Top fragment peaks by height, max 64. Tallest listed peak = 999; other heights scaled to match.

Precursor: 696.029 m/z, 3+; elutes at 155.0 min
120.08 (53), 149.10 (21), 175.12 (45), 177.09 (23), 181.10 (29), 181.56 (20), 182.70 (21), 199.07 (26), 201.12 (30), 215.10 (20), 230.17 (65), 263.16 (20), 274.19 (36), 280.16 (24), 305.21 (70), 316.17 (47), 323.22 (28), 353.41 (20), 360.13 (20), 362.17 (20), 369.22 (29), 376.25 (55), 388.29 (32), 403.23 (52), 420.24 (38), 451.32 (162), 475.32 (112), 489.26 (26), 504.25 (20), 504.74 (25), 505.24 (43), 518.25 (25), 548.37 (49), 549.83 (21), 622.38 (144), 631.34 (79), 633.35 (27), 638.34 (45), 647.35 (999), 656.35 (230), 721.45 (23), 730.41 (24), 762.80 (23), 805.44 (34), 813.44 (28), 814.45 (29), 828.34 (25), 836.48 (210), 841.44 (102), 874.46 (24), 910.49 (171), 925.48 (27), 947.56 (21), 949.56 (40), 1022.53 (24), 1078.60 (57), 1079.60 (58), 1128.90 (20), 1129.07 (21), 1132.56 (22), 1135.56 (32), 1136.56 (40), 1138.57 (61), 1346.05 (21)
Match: (tmtpro)-AVFVDLEPT(ph)VIDEVR [almost certain, 99%]
Chemical formula: C85[13C]7H150N19[15N]2O31P
Theoretical neutral mass: 2085.0720 Da
Intensity explained: 33%
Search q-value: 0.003
Fragment ions:
175.12	y1
274.19	y2
403.23	y3
518.25	y4
631.34	y5
730.41	y6
504.74	y8++
376.25	b1
475.32	b2
622.38	b3
721.45	b4
836.48	b5
949.56	b6
1078.60	b7
813.44	y7-H3PO4
910.49	y8-H3PO4
362.17	internal FVD
120.08	Imm-F
305.21	cleaved tag
1079.60	b7 M+1

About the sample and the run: Recorded for this sample: fraction: 7. Proteins were subjected to digestion with trypsin. Spectra were acquired by HCD fragmentation.